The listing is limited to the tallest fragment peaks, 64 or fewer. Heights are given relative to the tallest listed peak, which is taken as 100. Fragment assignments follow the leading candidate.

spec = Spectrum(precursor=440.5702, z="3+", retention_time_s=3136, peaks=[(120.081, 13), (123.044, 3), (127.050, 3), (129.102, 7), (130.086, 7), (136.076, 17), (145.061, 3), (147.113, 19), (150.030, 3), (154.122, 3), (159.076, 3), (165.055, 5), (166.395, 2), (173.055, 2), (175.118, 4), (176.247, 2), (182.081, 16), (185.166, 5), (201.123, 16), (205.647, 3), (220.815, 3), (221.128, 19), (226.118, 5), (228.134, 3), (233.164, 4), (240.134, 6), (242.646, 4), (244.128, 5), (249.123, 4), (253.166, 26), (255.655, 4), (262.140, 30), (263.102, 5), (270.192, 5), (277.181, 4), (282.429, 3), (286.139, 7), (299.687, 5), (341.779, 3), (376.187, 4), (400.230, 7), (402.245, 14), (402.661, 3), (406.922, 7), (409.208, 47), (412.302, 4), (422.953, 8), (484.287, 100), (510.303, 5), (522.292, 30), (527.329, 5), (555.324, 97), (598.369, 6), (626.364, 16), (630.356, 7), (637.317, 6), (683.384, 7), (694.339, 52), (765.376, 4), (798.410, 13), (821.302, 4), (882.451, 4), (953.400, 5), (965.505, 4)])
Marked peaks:
| m/z | ion |
|---|---|
| 120.081 | F immonium |
| 129.102 | y1-H2O |
| 130.086 | y1-NH3 |
| 145.061 | internal GD-CO |
| 147.113 | y1 |
| 173.055 | internal GD |
| 242.646 | b4++ |
| 244.128 | y2-H2O |
| 253.166 | b2-NH3 |
| 262.140 | y2 |
| 263.102 | internal FD |
| 270.192 | b2 |
| 286.139 | internal VDA |
| 376.187 | internal DLF |
| 409.208 | y3 |
| 484.287 | b4 |
| 522.292 | y4 |
| 527.329 | a5 |
| 555.324 | b5 |
| 598.369 | a6 |
| 626.364 | b6 |
| 637.317 | y5 |
| 683.384 | b7 |
| 694.339 | y6 |
| 765.376 | y7 |
| 798.410 | b8 |
Best candidate: LRVDAAGDLFDK
Estimated probability: 99%
Chemical formula: C58H94N16O19 | Mass error: +0.5 ppm | Cleavages seen: 9 of 11 | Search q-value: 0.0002 | From protein: DUF2092 domain-containing protein (THSYN_31830, A0A2K8UIW4) | Residues: 86-97 | Species: Candidatus Thiodictyon | Measured neutral mass: 1318.689 Da | Stretches of unproven order: L1-R2, V3-D4

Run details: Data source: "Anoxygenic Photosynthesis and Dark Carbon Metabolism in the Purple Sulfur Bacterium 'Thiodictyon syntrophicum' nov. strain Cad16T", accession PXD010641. The sample comes from Candidatus Thiodictyon syntrophicum str. Cad16. Recorded for this sample: strain: Cad16T; genome: GCA_002813775.1; material: cells from in situ dialysis bag culture; medium: autotrophic Pfennig's medium II; setting: Lake Cadagno chemocline, in situ. Digestion: trypsin. Instrument and fragmentation method: Q Exactive, HCD.